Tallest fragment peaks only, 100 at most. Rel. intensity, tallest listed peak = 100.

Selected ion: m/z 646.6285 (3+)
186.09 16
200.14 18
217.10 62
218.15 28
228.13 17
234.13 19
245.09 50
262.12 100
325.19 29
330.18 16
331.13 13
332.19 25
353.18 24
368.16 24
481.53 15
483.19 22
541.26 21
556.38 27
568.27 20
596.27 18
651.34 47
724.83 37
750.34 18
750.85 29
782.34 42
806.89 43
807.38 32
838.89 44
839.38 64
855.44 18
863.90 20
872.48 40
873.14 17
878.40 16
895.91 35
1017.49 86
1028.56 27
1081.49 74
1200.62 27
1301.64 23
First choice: FNLDTEHPM[Oxidation]TFQENAK
Est. probability: 0.90
Competing matches: n/a
PTMs: oxidation on M9
Monoisotopic mass: 1936.8625 Da
Bonds covered: 7 of 15
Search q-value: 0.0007
Observed mass: 1936.864 Da
Termini: one end was not made by the enzyme
Order taken from the database: T5-H7, P8-E13, A15-K16
Ions assigned:
- internal NA, 186.09
- y2-H2O+, 200.14
- y2+, 218.15
- a2+, 234.13
- b2-NH3+, 245.09
- b2+, 262.12
- y3+, 332.19
- internal TEH, 368.16
- internal DTEH, 483.19
- y9++, 541.26
- y12++, 724.83
- y13-CH4SO++, 750.34
- y13-CH4SO++ iso1, 750.85
- y13++, 782.34
- y14-CH4SO++, 806.89
- y14++, 838.89
- b7-H2O+, 839.38
- y15++, 895.91
- y9+, 1081.49

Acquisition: The sample was obtained from Mus musculus. The digest was prepared with trypsin. Data were collected with HCD fragmentation on Orbitrap Exploris 480.